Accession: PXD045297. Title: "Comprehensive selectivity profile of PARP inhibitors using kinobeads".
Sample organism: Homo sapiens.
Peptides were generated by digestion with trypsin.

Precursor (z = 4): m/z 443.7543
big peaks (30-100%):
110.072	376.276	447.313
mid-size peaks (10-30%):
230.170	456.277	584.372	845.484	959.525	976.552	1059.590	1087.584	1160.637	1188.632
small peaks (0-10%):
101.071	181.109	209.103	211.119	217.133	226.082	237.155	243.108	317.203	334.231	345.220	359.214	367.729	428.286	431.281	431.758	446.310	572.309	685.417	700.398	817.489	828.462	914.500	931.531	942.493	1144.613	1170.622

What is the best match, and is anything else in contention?
[TMT6plex]-SRPFQNQTHAK[TMT6plex] (prob. 99%)

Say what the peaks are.
376.28 [y1]; 447.31 [y2]; 584.37 [y3]; 685.42 [y4]; 317.20 [b1]; 237.16 [b2 2+]; 359.21 [b4 2+]; 845.48 [b5]; 959.53 [b6]; 1087.58 [b7]; 1188.63 [b8]; 456.28 [b2-NH3]; 700.40 [b4-NH3]; 828.46 [b5-NH3]; 942.49 [b6-NH3]; 1170.62 [b8-H2O]; 817.49 [a5]; 931.53 [a6]; 1059.59 [a7]; 1160.64 [a8]; 181.11 [internal HA-CO]; 209.10 [internal HA]; 243.11 [internal QN]; 101.07 [immonium Q]; 110.07 [immonium H]; 230.17 [tag ion]

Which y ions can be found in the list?
y1, y2, y3 and y4.

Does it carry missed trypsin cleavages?
No missed cleavages.

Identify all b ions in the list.
b1, b2, b4, b5, b6, b7 and b8.